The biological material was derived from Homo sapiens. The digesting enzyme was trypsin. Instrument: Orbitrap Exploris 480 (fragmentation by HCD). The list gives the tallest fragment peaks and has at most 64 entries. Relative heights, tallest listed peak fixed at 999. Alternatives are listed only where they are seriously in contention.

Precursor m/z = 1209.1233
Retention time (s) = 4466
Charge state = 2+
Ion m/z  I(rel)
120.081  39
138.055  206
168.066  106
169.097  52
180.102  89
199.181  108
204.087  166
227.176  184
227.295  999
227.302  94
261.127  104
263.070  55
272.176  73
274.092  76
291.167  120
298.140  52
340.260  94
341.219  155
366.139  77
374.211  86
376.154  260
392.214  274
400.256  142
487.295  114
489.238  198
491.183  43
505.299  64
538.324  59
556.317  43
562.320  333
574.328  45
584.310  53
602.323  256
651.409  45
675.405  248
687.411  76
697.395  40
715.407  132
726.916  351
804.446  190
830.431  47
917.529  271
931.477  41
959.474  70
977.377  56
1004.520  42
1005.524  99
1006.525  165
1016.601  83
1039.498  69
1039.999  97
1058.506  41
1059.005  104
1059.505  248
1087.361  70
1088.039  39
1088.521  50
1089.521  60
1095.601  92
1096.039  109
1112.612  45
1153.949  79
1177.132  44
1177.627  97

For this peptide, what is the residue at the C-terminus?
K (lysine).

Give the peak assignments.
199.181 (a2); 227.176 (b2); 291.167 (y3); 340.260 (b3); 374.211 (internal LLM[Oxidation]); 376.154 (internal LM[Oxidation]D); 392.214 (y4); 487.295 (b4); 489.238 (internal LLM[Oxidation]D); 491.183 (internal M[Oxidation]DLN[Deamidated]); 505.299 (y5); 538.324 (b5-CH4SO); 562.320 (y6); 574.328 (a5); 584.310 (b5-H2O); 602.323 (b5); 651.409 (b6-CH4SO); 675.405 (y7); 687.411 (a6); 697.395 (b6-H2O); 715.407 (b6); 804.446 (y8); 830.431 (b7); 917.529 (y9); 931.477 (a8); 959.474 (b8); 1016.601 (y10); 1039.498 (y19++); 1039.999 (y19++ M+1); 1088.521 (b9); 1089.521 (b9 M+1); 1096.039 (y20++); 1177.132 (prec-CH4SO++); 1177.627 (prec-CH4SO++ M+1)

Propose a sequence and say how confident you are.
ILLM[Oxidation]DLN[Deamidated]EEDPTVLELGITGSK
Confidence: confident, 98%

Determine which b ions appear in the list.
b2, b3, b4, b5, b6, b7, b8 and b9.